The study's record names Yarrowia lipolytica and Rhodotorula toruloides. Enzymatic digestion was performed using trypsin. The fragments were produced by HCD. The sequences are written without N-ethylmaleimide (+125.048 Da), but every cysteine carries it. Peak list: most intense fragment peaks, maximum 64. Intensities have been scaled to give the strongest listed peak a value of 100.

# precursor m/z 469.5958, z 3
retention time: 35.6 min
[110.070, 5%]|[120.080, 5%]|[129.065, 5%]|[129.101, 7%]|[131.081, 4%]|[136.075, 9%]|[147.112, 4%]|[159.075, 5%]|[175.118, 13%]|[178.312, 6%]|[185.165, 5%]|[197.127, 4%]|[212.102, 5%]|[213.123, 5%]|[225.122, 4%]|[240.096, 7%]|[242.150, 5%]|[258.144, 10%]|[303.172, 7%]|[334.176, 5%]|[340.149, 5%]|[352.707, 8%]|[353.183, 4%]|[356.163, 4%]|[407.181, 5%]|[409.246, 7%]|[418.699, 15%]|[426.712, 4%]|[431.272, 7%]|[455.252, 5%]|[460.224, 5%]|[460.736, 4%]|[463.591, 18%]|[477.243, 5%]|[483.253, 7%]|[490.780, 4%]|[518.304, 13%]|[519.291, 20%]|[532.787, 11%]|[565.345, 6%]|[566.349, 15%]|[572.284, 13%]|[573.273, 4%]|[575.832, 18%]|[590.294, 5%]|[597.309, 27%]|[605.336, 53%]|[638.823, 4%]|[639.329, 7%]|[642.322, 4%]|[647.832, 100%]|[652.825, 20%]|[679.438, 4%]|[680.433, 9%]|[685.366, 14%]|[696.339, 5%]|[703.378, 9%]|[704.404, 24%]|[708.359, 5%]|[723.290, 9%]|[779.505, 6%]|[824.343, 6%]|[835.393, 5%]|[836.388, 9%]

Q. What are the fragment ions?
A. 147.112 y1 +K, 431.272 y4 +GAR, 518.304 y5 +S, 605.336 y6 +S, 303.172 y6++, 704.404 y7 +V, 352.707 y7++, 409.246 y8++ +I, 490.780 y9++ +Y, 519.291 y10++ +G, 575.832 y11++ +L, 590.294 b5, 703.378 b6 +I, 129.101 y1-H2O, 240.096 b2-NH3, 353.183 b3-NH3, 572.284 b5-H2O, 685.366 b6-H2O, 463.591 precursor-H2O+++, 334.176 LGY internal, 136.075 imm. Y

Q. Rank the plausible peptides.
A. QQLGYIVSSGARK 0.99

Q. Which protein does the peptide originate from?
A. RHTO0S15e03290g1_1 (RHTO0S_15e03290g, A0A061BD47, Rhodotorula toruloides), residues 886 to 898 (other genes whose proteins hold it: 3).

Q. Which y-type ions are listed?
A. y1, y4, y5, y6, y7, y8, y9, y10 and y11.

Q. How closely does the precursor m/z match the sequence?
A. The mass error is -1.6 ppm, as the calculated m/z is 469.5965.